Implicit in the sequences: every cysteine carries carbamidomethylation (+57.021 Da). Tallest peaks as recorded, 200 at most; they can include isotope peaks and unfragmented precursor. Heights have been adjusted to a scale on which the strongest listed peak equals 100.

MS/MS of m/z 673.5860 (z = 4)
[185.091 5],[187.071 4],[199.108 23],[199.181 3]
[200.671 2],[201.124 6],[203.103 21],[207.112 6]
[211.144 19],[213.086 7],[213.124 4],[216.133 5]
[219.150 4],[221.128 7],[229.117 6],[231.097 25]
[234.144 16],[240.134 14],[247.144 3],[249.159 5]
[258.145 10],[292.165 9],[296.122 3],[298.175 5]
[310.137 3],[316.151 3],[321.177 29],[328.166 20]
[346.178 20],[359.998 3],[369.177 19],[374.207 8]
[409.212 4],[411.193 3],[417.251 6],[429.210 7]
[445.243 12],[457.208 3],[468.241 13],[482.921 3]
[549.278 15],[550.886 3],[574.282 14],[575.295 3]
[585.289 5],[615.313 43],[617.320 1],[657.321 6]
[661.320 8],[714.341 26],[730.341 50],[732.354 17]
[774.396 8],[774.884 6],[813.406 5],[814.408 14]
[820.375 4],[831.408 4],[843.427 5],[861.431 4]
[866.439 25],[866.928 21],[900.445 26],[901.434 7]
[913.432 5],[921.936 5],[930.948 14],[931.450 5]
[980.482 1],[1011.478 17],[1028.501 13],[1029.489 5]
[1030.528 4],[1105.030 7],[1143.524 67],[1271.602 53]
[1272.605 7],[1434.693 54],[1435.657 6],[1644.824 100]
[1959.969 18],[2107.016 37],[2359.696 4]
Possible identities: {"GVTEPTFVESPLYKDQGIDFFSSK": "99%"}
Modifications: none
Calculated monoisotopic mass: 2690.3116 Da
Error: +1.2 ppm
Bonds covered: 18 of 23
Source protein: Malate dehydrogenase (SMACR_08400, A0A8S8ZBS2)
Residues: 263-286
Organism: Sordaria macrospora
Measured neutral mass: 2690.315 Da
Ion assignments: 185.091 int(SP); 199.108 int(PT); 201.124 int(VT); 203.103 int(TE-CO); 211.144 int(PL); 213.086 int(TE-H2O); 216.133 y2-H2O; 219.150 int(FV-CO); 229.117 int(VE); 231.097 int(TE); 234.144 y2; 240.134 b3-H2O; 247.144 int(FV); 258.145 b3; 292.165 int(YK); 298.175 int(SPL); 316.151 int(VES); 321.177 y3; 328.166 int(PTF-H2O); 346.178 int(PTF); 369.177 b4-H2O; 374.207 int(PLY); 429.210 int(KDQG); 445.243 int(PTFV); 468.241 y4; 574.282 int(PTFVE); 585.289 b6; 615.313 y5; 661.320 int(PTFVES); 714.341 b7-H2O; 730.341 y6; 732.354 b7; 774.396 y13++; 813.406 b8-H2O; 814.408 y14-NH3++; 831.408 b8; 843.427 y7; 866.439 y15++; 900.445 y8; 921.936 y16-H2O++; 930.948 y16++; 931.450 y16++ 13C; 980.482 y17++; 1011.478 y9-NH3; 1028.501 y9; 1029.489 b10-H2O; 1143.524 y10; 1271.602 y11; 1272.605 y11 13C; 1434.693 y12; 1644.824 y14; 1959.969 y17; 2107.016 y18

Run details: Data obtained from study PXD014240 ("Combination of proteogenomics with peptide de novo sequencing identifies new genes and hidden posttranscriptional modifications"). Sample species: Sordaria macrospora. Sample conditions: strain: R19027 (wild type); genotype: wild type; genome: PRJNA391581; material: mycelium; time: 7 days; medium: BMM liquid medium; method: trypsin digestion, pH 8. Cleavage enzyme: trypsin.